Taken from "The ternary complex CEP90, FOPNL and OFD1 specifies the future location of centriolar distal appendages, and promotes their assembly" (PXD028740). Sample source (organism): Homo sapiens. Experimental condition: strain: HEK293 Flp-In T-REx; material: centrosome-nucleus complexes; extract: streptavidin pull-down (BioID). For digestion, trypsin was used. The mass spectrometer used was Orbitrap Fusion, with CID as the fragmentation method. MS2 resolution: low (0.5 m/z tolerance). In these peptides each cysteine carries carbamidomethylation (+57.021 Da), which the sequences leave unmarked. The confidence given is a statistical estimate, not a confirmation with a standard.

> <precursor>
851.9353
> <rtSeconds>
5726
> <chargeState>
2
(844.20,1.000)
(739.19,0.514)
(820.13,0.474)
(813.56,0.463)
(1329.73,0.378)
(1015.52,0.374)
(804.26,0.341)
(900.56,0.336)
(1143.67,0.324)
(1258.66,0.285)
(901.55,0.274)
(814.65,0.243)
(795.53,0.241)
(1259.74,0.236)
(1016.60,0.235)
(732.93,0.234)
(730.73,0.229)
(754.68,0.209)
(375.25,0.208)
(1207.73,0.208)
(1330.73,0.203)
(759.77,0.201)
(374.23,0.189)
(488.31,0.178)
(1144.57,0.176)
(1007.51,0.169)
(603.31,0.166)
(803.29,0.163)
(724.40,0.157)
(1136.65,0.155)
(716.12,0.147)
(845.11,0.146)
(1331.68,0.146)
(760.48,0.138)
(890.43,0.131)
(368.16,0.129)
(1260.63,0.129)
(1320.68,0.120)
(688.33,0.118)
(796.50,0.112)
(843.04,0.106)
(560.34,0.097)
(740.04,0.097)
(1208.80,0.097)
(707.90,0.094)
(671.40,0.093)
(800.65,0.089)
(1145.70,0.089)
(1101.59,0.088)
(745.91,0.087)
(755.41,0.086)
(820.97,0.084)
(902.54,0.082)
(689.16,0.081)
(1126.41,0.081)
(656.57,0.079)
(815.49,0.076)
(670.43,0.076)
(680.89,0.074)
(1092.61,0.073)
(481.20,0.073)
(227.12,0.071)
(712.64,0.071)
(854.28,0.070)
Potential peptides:
#1 LLM(ox)ADQDSPLDLTVR	very high
Mods: oxidation on M3
Molecular formula: C72H123N19O26S
Precursor error: -2.8 ppm
Bonds covered: 10 of 14
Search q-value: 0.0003
Observed mass: 1701.856 Da
Stretches of unproven order: P9-L10, T13-R15
Fragment matches:
227.12 b2
374.23 b3
375.25 y3
488.31 y4
560.34 b5
603.31 y5
656.57 y12-H2O 2+
670.43 b6-H2O
671.40 b6-NH3
688.33 b6
739.19 y13 2+
795.53 y7-H2O or y14 2+
803.29 b7
813.56 y7
814.65 y7 isotope
843.04 parent-H2O 2+
890.43 b8
900.56 y8
1015.52 y9
1016.60 y9 isotope
1143.67 y10
1144.57 y10 isotope
1258.66 y11
1259.74 y11 isotope
1329.73 y12
1330.73 y12 isotope